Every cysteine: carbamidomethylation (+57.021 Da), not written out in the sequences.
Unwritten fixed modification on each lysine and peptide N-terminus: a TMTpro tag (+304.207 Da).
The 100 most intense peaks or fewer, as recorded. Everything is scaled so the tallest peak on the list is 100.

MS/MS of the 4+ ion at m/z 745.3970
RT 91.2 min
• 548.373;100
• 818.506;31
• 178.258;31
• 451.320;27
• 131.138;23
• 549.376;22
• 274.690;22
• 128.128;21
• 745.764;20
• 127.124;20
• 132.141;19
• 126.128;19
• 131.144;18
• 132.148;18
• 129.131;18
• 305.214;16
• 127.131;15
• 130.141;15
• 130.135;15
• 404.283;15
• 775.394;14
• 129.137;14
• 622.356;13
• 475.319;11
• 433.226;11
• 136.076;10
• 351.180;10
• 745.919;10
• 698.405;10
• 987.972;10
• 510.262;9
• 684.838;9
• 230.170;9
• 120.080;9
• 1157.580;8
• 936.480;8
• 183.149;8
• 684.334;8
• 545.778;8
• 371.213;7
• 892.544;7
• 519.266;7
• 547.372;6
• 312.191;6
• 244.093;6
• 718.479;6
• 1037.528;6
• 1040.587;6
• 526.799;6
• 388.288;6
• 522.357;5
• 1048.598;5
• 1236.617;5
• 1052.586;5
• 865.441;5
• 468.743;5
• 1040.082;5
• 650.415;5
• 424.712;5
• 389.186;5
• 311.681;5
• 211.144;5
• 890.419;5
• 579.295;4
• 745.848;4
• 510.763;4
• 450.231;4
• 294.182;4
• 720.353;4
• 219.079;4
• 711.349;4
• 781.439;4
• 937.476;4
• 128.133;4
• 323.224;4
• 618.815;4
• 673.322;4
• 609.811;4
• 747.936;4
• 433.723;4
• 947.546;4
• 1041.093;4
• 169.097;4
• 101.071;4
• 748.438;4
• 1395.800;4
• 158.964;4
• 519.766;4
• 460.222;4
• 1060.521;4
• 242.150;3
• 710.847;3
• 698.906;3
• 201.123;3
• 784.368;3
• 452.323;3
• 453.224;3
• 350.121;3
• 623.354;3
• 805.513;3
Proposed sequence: VAM(ox)QDATAQMAM(ox)LQFISSGLPK
P(correct): 95%
Competing matches: none
PTMs: oxidation on M3 and oxidation on M12
Chemical formula: C117[13C]14H218N28[15N]4O39S3
Monoisotopic mass: 2977.5572 Da
Precursor error: +0.6 ppm
Bond coverage: 12 of 21
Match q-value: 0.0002
Protein's organism: Mus musculus
Identified fragments: 101.071 imm(Q) | 120.080 imm(F) | 126.128 reporter | 127.124 reporter | 127.131 reporter | 128.128 reporter | 128.133 reporter | 129.131 reporter | 129.137 reporter | 130.135 reporter | 130.141 reporter | 131.138 reporter | 131.144 reporter | 132.141 reporter | 132.148 reporter | 274.690 y2^2+ | 305.214 tag ion | 350.121 int MAM(ox) | 389.186 int M(ox)LQ | 404.283 b1 | 451.320 y1 | 452.323 y1 isotope | 460.222 int AM(ox)LQ | 475.319 b2 | 548.373 y2 | 549.376 y2 isotope | 622.356 b3 | 623.354 b3 isotope | 718.479 y4 | 805.513 y5 | 865.441 b5 | 892.544 y6 | 936.480 b6 | 937.476 b6 isotope | 1037.528 b7 | 1236.617 b9

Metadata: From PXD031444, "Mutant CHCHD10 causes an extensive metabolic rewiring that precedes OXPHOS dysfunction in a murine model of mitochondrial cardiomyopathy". This sample is of Mus musculus origin. Heart tissue was minced, homogenized and lysed in 9 M urea, 50 mM Tris pH 8 with phosphatase and protease inhibitors. LC-MS/MS was run on an Orbitrap Fusion Lumos. Conditions of this sample: material: heart. Enzymatic digestion was performed using trypsin. Mass spectrometer: Orbitrap Fusion Lumos. Fragmentation method: HCD.